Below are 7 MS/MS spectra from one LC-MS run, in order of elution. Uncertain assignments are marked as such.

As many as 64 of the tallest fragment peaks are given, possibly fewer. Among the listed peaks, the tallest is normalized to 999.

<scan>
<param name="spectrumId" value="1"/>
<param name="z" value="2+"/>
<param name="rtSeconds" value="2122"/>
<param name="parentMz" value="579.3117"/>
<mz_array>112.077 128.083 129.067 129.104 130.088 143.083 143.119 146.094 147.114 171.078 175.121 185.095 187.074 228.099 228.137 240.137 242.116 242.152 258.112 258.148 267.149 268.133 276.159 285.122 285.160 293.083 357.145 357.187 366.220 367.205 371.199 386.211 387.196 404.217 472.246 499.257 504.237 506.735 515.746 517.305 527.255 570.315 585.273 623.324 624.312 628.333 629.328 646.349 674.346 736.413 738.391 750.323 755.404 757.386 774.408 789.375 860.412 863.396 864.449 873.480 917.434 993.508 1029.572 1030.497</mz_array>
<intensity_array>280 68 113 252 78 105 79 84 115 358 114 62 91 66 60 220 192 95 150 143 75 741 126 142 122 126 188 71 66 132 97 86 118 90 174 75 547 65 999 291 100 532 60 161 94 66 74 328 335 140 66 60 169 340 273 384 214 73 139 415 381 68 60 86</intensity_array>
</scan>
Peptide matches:
#1 QK[Formyl]VQELQEK - probable, 85%
Modifications: formylation on K2
Theoretical neutral mass: 1156.6088 Da
Explained intensity: 44%
Peak labels:
* 129.104 = y1-18
* 130.088 = y1-17
* 147.114 = y1
* 258.148 = y2-18
* 267.149 = b2-18
* 268.133 = b2-17
* 276.159 = y2
* 285.160 = b2
* 366.220 = b3-18
* 367.205 = b3-17
* 371.199 = internal QEL
* 386.211 = y3-18
* 387.196 = y3-17
* 404.217 = y3
* 499.257 = internal QELQ
* 517.305 = y4
* 570.315 = p-18^2+
* 623.324 = b5-18
* 624.312 = b5-17
* 628.333 = y5-18
* 629.328 = y5-17
* 646.349 = y5
* 736.413 = b6-18
* 757.386 = y6-17
* 774.408 = y6
* 873.480 = y7
* 993.508 = b8-18
* 1029.572 = y8

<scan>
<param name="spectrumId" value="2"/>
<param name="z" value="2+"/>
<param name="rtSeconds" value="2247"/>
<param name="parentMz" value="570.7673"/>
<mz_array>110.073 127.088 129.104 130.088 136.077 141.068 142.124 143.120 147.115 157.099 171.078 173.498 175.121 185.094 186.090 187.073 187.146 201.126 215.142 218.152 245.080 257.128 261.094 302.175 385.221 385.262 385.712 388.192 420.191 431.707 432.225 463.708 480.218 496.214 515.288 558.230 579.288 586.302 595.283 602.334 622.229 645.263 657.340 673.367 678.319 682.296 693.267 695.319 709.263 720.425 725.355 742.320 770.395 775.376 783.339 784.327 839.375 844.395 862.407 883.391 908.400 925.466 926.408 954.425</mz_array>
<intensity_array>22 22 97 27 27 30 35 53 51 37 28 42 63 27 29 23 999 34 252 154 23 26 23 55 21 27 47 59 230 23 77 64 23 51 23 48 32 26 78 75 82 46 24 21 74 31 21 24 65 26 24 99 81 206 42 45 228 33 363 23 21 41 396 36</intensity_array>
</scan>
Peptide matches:
#1 TISPM[Oxidation]VM[Dioxidation]DAK - probable, 85%
Modifications: oxidation on M5 and dioxidation on M7
Theoretical neutral mass: 1139.5202 Da
Explained intensity: 73%
Peak labels:
* 129.104 = y1-18
* 130.088 = y1-17
* 147.115 = y1
* 157.099 = internal SP-28
* 185.094 = internal SP
* 187.073 = internal DA
* 187.146 = a2
* 201.126 = y2-17
* 215.142 = b2
* 218.152 = y2
* 302.175 = b3
* 388.192 = y7-64^2+
* 420.191 = y7^2+
* 431.707 = y8-64^2+
* 463.708 = y8^2+
* 496.214 = y4
* 595.283 = y5
* 622.229 = internal PM[Oxidation]VM[Dioxidation]D
* 678.319 = y6-64
* 693.267 = internal PM[Oxidation]VM[Dioxidation]DA
* 742.320 = y6
* 775.376 = y7-64
* 839.375 = y7
* 862.407 = y8-64
* 908.400 = y8-18
* 926.408 = y8

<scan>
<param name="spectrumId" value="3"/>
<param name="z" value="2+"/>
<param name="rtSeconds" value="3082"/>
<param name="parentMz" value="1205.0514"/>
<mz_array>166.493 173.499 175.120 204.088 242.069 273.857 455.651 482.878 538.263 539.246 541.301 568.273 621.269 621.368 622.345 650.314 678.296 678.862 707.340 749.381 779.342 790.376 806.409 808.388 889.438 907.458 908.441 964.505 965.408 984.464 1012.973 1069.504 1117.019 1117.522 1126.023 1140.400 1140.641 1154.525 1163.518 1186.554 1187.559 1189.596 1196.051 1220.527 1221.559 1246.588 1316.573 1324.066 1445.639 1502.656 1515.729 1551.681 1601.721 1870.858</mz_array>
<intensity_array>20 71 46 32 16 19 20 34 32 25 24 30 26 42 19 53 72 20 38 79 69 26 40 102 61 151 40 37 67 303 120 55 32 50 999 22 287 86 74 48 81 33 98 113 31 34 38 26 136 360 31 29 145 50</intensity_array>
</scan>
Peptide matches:
#1 TGP[Oxidation]P[Oxidation]GPP[Oxidation]GVVGPQGPTGETGP[Oxidation]M[Oxidation]GER - favoured, 75%
Peak labels:
* 175.120 = y1
* 538.263 = internal PQGPTG
* 539.246 = b6
* 621.269 = y5
* 678.296 = y6
* 779.342 = y7
* 790.376 = b9-18
* 808.388 = b9
* 889.438 = b10-18
* 907.458 = b10
* 965.408 = y9
* 984.464 = y20^2+
* 1012.973 = y21^2+
* 1069.504 = y22^2+
* 1117.019 = y23-18^2+
* 1117.522 = y23-17^2+
* 1126.023 = y23^2+
* 1154.525 = y24^2+
* 1163.518 = y11
* 1189.596 = b13
* 1196.051 = p-18^2+
* 1220.527 = y12
* 1246.588 = b14
* 1445.639 = y14
* 1502.656 = y15
* 1601.721 = y16
* 1870.858 = y19

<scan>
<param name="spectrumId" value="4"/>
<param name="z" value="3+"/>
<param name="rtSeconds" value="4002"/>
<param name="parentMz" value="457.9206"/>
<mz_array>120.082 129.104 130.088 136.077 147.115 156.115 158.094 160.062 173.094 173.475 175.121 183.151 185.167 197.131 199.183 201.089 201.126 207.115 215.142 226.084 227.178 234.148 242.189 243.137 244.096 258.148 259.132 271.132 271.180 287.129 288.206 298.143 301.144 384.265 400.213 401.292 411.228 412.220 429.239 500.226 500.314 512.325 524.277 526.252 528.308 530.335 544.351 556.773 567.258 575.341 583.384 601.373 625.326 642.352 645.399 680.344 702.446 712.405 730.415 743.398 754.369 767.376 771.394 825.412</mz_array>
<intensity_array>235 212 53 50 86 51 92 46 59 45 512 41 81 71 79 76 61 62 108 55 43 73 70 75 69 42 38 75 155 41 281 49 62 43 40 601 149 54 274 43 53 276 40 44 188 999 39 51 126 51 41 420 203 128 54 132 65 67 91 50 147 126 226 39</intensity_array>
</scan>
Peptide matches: no reliable match

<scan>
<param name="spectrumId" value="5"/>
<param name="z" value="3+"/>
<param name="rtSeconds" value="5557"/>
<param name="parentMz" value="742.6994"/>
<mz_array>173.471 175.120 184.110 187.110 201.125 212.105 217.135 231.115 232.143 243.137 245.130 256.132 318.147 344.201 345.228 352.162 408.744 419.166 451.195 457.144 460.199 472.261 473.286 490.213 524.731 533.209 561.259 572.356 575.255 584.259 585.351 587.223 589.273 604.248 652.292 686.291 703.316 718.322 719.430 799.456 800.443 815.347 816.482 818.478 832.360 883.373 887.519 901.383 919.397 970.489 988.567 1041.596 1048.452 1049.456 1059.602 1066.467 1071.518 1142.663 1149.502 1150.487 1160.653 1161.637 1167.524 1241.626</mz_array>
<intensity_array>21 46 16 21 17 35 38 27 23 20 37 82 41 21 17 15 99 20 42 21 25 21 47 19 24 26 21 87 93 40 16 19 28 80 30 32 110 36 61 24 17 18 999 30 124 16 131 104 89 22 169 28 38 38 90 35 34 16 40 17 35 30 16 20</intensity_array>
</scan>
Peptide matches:
#1 NPSAM[Dioxidation]AVESFTATAPFVQIGR - probable, 85%
Modifications: dioxidation on M5
Theoretical neutral mass: 2225.0787 Da
Explained intensity: 80%
Peak labels:
* 175.120 = y1
* 184.110 = a2
* 212.105 = b2
* 217.135 = internal PF-28
* 232.143 = y2
* 245.130 = internal PF
* 256.132 = internal PSA
* 344.201 = internal PFV
* 345.228 = y3
* 352.162 = b4-18
* 408.744 = y7^2+
* 419.166 = internal PSAM[Dioxidation]
* 472.261 = internal PFVQ
* 473.286 = y4
* 533.209 = b5
* 572.356 = y5
* 587.223 = b6-17
* 589.273 = internal PSAM[Dioxidation]AV
* 604.248 = b6
* 686.291 = b7-17
* 703.316 = b7
* 719.430 = y6
* 799.456 = y7-17
* 816.482 = y7
* 832.360 = b8
* 887.519 = y8
* 901.383 = b9-18
* 919.397 = b9
* 988.567 = y9
* 1041.596 = y10-18
* 1048.452 = b10-18
* 1049.456 = b10-18 iso1
* 1059.602 = y10
* 1066.467 = b10
* 1149.502 = b11-18
* 1150.487 = b11-17
* 1160.653 = y11
* 1167.524 = b11

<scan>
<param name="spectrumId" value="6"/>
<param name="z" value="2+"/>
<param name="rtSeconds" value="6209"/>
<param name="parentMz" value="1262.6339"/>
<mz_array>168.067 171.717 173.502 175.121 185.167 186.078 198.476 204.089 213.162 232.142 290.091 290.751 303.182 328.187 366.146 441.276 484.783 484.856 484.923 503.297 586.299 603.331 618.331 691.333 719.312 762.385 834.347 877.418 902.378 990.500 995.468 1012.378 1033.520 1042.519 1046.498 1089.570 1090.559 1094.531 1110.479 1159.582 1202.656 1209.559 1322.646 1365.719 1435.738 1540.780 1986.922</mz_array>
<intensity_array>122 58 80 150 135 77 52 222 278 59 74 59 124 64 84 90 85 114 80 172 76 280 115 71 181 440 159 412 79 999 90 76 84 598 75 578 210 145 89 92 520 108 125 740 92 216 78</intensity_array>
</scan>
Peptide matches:
#1 IVLDPSGSM[Dioxidation]NIYLVLDGSDSIGAR - probable, 85%
Modifications: dioxidation on M9
Theoretical neutral mass: 2523.2527 Da
Explained intensity: 65%
Peak labels:
* 175.121 = y1
* 185.167 = a2
* 213.162 = b2
* 303.182 = y3
* 441.276 = b4
* 503.297 = y5
* 618.331 = y6
* 762.385 = y8
* 877.418 = y9
* 990.500 = y10
* 1033.520 = y20-18^2+
* 1042.519 = y20^2+
* 1046.498 = b10
* 1089.570 = y11
* 1159.582 = b11
* 1202.656 = y12
* 1322.646 = b12
* 1365.719 = y13
* 1435.738 = b13

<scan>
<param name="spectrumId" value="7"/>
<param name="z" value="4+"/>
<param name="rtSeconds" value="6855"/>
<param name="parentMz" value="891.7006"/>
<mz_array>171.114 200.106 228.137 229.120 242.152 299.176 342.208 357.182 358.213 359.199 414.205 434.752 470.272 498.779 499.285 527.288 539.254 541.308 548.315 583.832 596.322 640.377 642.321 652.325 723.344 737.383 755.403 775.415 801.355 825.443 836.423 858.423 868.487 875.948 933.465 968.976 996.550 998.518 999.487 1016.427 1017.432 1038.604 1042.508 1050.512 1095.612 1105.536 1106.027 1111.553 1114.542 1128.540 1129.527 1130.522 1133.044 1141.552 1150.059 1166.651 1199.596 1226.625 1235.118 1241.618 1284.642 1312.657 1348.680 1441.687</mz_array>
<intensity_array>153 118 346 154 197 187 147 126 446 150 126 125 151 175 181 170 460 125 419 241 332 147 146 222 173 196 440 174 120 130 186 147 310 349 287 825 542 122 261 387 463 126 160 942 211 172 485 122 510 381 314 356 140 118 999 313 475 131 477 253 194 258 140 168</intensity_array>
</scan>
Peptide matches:
#1 LDIGQDLIQVAVAQYADTVRPEFYFN[Deamidated]THPNK - probable, 95%
Modifications: deamidation on N26
Theoretical neutral mass: 3562.7732 Da
Explained intensity: 61%
Peak labels:
* 171.114 = internal IG
* 200.106 = internal AQ
* 228.137 = internal QV
* 229.120 = b2
* 242.152 = internal IQ
* 299.176 = internal IGQ
* 342.208 = b3
* 357.182 = internal QDL
* 358.213 = y3
* 414.205 = internal DIGQ
* 527.288 = b5
* 596.322 = y5
* 642.321 = b6
* 737.383 = b7-18
* 755.403 = b7
* 858.423 = y7
* 868.487 = b8
* 875.948 = y14^2+
* 933.465 = y15^2+
* 968.976 = y16^2+
* 996.550 = b9
* 1050.512 = y17^2+
* 1095.612 = b10
* 1105.536 = y18-18^2+
* 1106.027 = y18-17^2+
* 1114.542 = y18^2+
* 1141.552 = y19-17^2+
* 1150.059 = y19^2+
* 1166.651 = b11
* 1199.596 = y20^2+
* 1235.118 = y21^2+
* 1284.642 = y22^2+
* 1348.680 = y23^2+

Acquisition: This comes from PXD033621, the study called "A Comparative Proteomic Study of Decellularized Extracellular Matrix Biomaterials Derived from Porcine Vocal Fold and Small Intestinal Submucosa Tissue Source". The origin of the sample is Sus scrofa. Sample details: material: small intestinal submucosa; treatment: decellularized (commercial). Digest: trypsin. The spectra were recorded on Orbitrap Fusion.